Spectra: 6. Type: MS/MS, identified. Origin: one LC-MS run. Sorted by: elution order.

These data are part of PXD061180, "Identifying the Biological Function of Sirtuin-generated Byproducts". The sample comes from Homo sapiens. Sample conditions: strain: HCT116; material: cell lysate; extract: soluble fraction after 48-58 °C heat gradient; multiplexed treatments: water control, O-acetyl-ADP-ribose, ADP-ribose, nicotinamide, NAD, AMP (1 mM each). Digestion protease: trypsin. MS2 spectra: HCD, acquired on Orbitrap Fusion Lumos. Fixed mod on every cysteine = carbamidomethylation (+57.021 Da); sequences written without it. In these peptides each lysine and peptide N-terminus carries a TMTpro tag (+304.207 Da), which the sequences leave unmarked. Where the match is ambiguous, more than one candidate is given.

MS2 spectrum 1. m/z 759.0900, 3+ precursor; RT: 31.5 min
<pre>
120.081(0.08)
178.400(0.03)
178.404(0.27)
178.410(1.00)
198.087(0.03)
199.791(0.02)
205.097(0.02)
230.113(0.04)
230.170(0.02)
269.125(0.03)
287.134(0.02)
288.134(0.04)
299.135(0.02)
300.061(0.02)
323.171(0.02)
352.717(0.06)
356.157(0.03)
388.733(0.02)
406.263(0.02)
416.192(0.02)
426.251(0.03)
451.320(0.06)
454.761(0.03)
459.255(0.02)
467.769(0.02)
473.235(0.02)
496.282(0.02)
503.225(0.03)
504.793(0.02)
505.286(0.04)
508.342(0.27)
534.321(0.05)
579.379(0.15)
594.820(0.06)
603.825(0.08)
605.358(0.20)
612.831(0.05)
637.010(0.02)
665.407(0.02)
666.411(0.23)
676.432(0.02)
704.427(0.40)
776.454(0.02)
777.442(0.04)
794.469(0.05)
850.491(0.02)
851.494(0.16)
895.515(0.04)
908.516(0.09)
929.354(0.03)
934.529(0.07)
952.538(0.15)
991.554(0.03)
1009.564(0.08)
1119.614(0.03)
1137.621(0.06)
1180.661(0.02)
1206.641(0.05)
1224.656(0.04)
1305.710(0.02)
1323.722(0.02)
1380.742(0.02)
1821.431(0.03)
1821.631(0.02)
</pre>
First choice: TGAAVFGTQSVGTQSAGK [near certain]
Species: Homo sapiens; Neutral mass: 2274.248 Da
Fragment matches: 704.427 [b5] | 508.342 [y2] | 666.411 [y4] | 605.358 [b4] | 851.494 [b6] | 952.538 [y7] | 579.379 [y3] | 908.516 [b7] | 1009.564 [b8] | 120.081 [F immonium] | 934.529 [y7-H2O] | 1137.621 [b9] | 451.320 [y1] | 1206.641 [b10-H2O] | 794.469 [y5] | 534.321 [b3] | 1224.656 [b10] | 230.113 [int TQ] | 777.442 [y5-NH3] | 895.515 [y6] | 1119.614 [b9-H2O] | 991.554 [b8-H2O] | 269.125 [int GTQ-H2O] | 1305.710 [b11-H2O] | 1323.722 [b11] | 676.432 [a5] | 205.097 [int FG] | 1380.742 [b12] | 388.733 [y5-H2O^2] | 467.769 [y7-H2O^2] | 406.263 [b1] | 776.454 [y5-H2O] | 287.134 [int GTQ]

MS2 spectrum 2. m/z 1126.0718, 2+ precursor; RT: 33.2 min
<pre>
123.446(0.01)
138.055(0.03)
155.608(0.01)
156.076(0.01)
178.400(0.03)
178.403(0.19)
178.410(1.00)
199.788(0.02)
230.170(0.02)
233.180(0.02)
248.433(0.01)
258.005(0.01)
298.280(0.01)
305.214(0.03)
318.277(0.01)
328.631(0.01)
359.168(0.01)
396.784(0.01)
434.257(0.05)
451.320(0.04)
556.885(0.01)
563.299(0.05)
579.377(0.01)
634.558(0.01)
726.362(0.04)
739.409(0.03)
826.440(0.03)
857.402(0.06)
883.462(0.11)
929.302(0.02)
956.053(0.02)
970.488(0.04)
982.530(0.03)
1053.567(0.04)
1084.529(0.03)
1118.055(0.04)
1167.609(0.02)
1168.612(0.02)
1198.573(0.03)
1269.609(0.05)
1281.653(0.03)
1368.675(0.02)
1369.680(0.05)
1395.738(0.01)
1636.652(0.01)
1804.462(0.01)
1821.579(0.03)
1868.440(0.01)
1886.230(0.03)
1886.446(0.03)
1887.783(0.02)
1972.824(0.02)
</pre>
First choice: EEYMLNNAVGSCQK [near certain]
Species: Homo sapiens; Neutral mass: 2250.129 Da
Fragment matches: 883.462 [y5] | 857.402 [b4] | 1269.609 [b8] | 563.299 [b2] | 434.257 [b1] | 970.488 [b5] | 451.320 [y1] | 726.362 [b3] | 1053.567 [y7] | 982.530 [y6] | 826.440 [y4] | 1084.529 [b6] | 305.214 [cleaved tag] | 1198.573 [b7] | 1281.653 [y9] | 739.409 [y3] | 1368.675 [b9] | 1168.612 [y8 isotope] | 1167.609 [y8] | 579.377 [y2]

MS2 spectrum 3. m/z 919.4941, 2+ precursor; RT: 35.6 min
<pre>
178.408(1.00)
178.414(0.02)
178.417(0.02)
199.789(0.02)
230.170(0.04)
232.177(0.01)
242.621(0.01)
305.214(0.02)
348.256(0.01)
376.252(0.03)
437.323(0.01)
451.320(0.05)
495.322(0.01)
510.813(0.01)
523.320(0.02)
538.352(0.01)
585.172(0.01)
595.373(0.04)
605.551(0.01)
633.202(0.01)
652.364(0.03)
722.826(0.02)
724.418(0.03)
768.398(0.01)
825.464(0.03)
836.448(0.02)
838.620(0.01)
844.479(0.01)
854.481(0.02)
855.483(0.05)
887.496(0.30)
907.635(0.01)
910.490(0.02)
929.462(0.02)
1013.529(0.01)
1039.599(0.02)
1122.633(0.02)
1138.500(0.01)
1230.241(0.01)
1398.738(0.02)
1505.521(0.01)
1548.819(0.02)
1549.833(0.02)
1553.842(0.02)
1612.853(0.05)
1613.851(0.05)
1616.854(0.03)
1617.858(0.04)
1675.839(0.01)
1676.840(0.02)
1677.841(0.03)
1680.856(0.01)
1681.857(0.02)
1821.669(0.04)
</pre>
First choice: AFEM(+15.99)TLTEGSK [very likely]
Species: Homo sapiens; Neutral mass: 1836.974 Da
Fragment matches: 887.496 [p-CH4SO^2] | 451.320 [y1] | 595.373 [y3] | 825.464 [y5] | 376.252 [b1] | 724.418 [y4] | 652.364 [b3] | 1398.738 [y10-CH4SO] | 523.320 [b2] | 910.490 [p-H2O^2] | 1122.633 [y8-CH4SO] | 305.214 [cleaved tag] | 836.448 [b5-CH4SO] | 1039.599 [y7] | 1013.529 [b6] | 538.352 [y2] | 348.256 [a1] | 495.322 [a2]

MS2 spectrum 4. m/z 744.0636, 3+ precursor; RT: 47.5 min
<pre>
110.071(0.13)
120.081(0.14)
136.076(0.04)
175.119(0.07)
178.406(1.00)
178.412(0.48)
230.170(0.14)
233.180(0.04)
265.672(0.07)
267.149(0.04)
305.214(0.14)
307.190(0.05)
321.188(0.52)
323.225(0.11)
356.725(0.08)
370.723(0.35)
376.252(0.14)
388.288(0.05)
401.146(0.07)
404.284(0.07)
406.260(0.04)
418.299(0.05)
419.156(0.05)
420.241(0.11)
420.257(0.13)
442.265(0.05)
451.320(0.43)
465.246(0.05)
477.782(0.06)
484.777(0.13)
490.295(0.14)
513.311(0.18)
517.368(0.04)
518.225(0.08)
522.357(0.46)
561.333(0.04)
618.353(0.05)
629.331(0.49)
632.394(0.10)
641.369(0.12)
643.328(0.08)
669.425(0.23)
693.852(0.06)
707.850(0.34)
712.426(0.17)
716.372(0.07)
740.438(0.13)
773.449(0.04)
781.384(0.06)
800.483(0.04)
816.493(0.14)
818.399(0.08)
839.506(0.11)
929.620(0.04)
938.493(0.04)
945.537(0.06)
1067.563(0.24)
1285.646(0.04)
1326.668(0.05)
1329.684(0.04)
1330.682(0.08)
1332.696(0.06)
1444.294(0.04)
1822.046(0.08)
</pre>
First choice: AHQVVED(-18.01)GYEFFAK [very likely]
Neutral mass: 2229.169 Da
Fragment matches: 321.188 [b3^2] | 522.357 [y2] | 451.320 [y1] | 370.723 [b4^2] | 707.850 [b10^2] | 669.425 [y3] | 513.311 [b2] | 305.214 [cleaved tag] | 376.252 [b1] | 120.081 [F immonium] | 816.493 [y4] | 484.777 [b6^2] | 420.257 [b5^2] | 110.071 [H immonium] | 740.438 [b4] | 641.369 [b3] | 839.506 [b5] | 643.328 [b9^2] | 781.384 [b11^2] | 945.537 [y5] | 1285.646 [b9] | 136.076 [Y immonium]

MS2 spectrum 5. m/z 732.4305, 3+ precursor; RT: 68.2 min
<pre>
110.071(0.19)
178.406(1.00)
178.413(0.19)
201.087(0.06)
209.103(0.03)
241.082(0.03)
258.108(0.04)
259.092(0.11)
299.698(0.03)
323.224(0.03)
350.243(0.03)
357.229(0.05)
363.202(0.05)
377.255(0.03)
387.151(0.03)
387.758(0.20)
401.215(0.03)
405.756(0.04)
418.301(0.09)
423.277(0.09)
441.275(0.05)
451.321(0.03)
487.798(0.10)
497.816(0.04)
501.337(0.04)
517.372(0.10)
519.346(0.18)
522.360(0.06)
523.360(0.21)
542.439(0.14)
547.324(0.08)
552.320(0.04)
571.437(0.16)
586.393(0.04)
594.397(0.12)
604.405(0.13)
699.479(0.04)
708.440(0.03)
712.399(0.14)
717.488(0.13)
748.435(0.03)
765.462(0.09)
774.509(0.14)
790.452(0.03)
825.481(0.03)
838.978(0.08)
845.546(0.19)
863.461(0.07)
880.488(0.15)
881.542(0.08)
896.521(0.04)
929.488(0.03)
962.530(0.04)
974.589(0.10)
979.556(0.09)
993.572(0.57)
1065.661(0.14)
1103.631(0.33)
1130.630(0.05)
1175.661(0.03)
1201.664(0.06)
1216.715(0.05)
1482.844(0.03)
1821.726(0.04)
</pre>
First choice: LTPPPAIAHPALPTIPER [very likely]
Species: Homo sapiens; Neutral mass: 2194.270 Da
Fragment matches: 993.572 [y9] | 110.071 [H immonium] | 519.346 [b2] | 712.399 [y6] | 1065.661 [b8] | 418.301 [b1] | 838.978 [y16^2] | 881.542 [b6] | 547.324 [int PPPAIA] | 1201.664 [y11] | 1130.630 [y10] | 363.202 [int PPPA] | 896.521 [y8] | 501.337 [b2-H2O] | 401.215 [y3] | 825.481 [y7] | 1482.844 [y14] | 790.452 [y15^2]

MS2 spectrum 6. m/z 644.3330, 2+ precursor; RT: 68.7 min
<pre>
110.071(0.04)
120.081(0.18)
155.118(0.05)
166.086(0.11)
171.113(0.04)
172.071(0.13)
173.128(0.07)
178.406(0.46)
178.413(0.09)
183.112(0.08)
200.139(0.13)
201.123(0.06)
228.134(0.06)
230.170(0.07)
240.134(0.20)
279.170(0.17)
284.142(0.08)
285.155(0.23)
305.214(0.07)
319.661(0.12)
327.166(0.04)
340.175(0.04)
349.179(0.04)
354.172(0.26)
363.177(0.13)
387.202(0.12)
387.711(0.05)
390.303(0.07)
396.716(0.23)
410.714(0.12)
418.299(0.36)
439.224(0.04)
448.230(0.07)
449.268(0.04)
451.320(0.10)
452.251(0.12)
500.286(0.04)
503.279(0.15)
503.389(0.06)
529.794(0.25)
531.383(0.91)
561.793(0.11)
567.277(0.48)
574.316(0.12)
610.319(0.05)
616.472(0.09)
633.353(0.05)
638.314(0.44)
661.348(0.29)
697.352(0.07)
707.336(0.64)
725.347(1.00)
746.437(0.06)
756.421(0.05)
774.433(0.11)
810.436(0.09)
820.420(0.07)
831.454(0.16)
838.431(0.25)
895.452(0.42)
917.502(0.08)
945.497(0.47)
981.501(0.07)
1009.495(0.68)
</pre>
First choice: M(+15.99)DASLGNLF [near certain]
Species: Homo sapiens; Neutral mass: 1286.651 Da
Fragment matches: 725.347 [b4] | 1009.495 [b7] | 707.336 [b4-H2O] | 567.277 [b2] | 945.497 [b7-CH4SO] | 638.314 [b3] | 895.452 [b6] | 661.348 [b4-CH4SO] | 838.431 [b5] | 285.155 [int LGN] | 120.081 [F immonium] | 279.170 [y2] | 831.454 [b6-CH4SO] | 503.279 [b2-CH4SO] | 574.316 [b3-CH4SO] | 452.251 [b1] | 774.433 [b5-CH4SO] | 166.086 [y1] | 810.436 [a5] | 820.420 [b5-H2O] | 305.214 [cleaved tag] | 981.501 [a7] | 697.352 [a4] | 610.319 [a3]